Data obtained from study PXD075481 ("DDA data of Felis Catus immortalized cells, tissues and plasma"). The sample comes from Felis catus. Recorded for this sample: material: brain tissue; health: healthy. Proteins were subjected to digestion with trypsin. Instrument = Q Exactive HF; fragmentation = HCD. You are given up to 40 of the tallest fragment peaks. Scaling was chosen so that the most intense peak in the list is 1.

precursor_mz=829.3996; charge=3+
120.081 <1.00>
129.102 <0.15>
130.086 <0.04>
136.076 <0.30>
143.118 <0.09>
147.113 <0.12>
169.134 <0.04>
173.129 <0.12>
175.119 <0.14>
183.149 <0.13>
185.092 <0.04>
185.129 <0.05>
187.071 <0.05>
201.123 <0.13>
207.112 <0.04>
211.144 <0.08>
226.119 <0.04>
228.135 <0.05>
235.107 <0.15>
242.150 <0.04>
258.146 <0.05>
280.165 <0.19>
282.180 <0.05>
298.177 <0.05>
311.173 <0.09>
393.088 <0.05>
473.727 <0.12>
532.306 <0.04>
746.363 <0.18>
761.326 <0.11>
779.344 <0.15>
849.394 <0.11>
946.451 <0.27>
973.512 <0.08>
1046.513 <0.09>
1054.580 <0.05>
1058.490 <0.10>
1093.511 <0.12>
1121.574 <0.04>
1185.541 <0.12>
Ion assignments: 147.11 [y1+], 532.31 [y5+], 849.39 [y8+], 946.45 [y9+], 473.73 [y9++], 1093.51 [y10+], 228.14 [b3+], 779.34 [b8+], 129.10 [y1-H2O+], 130.09 [y1-NH3+], 258.15 [y2-NH3+], 311.17 [b4-CH4SO+], 761.33 [b8-H2O+], 1058.49 [b11-H2O+], 143.12 [a2+], 173.13 [internal TV-CO], 183.15 [internal PI-CO], 185.09 [internal PS], 201.12 [internal TV], 207.11 [internal SF-CO], 211.14 [internal PI], 235.11 [internal SF], 242.15 [internal LQ], 280.17 [internal TVP-H2O], 298.18 [internal TVP], 120.08 [imm F]
Top hit: GIGM[Oxidation]GM[Oxidation]TVPISFAVFPSDDGSLQK
Confidence: 90%
Runners-up: none close
Theoretical neutral mass: 2485.1869 Da
Mass error: -4.0 ppm
Intensity explained: 74%
Bonds covered: 7 of 23
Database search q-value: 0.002
From protein: Heme-binding protein 1 (HEBP1, A0ABI7ZAW6)
Residues: 149-172
Organism: Felis catus